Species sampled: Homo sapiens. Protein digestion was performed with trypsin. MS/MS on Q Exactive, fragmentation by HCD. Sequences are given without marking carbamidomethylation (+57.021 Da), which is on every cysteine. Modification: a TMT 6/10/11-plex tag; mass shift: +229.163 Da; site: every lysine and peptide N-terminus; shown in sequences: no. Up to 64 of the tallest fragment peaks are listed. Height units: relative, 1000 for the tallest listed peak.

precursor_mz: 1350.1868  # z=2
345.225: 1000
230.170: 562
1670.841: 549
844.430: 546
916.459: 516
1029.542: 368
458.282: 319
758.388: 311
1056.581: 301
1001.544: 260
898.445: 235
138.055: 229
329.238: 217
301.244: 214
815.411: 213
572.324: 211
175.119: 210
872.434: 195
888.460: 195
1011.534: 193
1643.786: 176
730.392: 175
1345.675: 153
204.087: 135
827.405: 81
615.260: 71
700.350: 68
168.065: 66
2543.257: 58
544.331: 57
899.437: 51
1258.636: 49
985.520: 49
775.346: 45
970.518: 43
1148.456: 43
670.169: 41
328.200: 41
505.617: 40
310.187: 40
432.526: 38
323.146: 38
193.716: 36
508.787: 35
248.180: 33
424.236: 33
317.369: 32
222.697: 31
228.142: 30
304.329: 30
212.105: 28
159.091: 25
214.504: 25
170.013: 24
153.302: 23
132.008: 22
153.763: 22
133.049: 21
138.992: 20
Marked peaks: {"y3": 345.225, "whole tag": 230.170, "y15": 1670.841, "y7": 844.430, "b7": 916.459, "b8": 1029.542, "b2": 458.282, "b5": 758.388, "y9": 1056.581, "a8": 1001.544, "b7-18": 898.445, "b1": 329.238, "a1": 301.244, "b6": 815.411, "b3": 572.324, "y1": 175.119, "a7": 888.460, "b8-18": 1011.534, "b14": 1643.786, "a5": 730.392, "y12": 1345.675, "y7-17": 827.405, "PVESSD internal": 615.260, "a3": 544.331, "b7-17": 899.437, "y11": 1258.636, "y3-17": 328.200, "imm. W": 159.091}
Interpretation: VENGEGTIPVESSDIVPTWDGIR
Probability: 0.99
Alternative assignments: -
Elemental formula: C115[13C]4H188N29[15N]O41
Calculated mass: 2698.3653 Da
Precursor error: -2.3 ppm
Matched intensity: 82%
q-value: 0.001
Source protein: Double-stranded RNA-specific adenosine deaminase (ADAR, P55265)
Protein positions: 1004-1026
Protein's organism: Homo sapiens
Measured neutral mass: 2698.359 Da
Stretches of unproven order: G4-E5, P9-E11, S13-D14, I15-V16, P17-D20, G21-I22